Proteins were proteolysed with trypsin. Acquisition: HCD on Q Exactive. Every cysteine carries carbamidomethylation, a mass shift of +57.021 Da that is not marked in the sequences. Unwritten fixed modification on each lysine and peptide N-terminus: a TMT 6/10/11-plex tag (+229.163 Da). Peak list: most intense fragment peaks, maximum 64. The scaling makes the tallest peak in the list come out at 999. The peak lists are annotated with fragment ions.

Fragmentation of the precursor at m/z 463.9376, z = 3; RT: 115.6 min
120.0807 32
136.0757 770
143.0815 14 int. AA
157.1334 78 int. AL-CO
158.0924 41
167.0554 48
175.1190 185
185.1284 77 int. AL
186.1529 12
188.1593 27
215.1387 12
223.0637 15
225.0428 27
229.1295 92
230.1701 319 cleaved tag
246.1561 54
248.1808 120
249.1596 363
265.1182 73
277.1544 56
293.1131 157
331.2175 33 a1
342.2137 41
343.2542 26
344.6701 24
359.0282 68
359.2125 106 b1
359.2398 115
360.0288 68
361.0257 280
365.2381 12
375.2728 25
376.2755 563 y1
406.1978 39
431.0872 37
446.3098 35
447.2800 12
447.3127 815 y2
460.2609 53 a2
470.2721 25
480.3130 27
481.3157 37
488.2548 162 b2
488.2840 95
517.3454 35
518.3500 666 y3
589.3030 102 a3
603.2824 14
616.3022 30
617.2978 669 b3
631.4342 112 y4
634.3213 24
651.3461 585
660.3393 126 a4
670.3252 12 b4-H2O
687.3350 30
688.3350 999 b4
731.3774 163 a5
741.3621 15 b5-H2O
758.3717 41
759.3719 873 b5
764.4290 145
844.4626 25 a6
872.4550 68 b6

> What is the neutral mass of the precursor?
A neutral mass of 1388.791 Da follows from (m/z − 1.00728) × 3.

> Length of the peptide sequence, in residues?
Length: 9 residues.

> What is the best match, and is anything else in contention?
EEEAALAAK (0.99)

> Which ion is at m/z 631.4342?
For m/z 631.4342, the assignment is y4: the last 4 residues (LAAK), charge 1+.

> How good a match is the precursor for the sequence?
Calc. m/z 463.9378, error -0.5 ppm.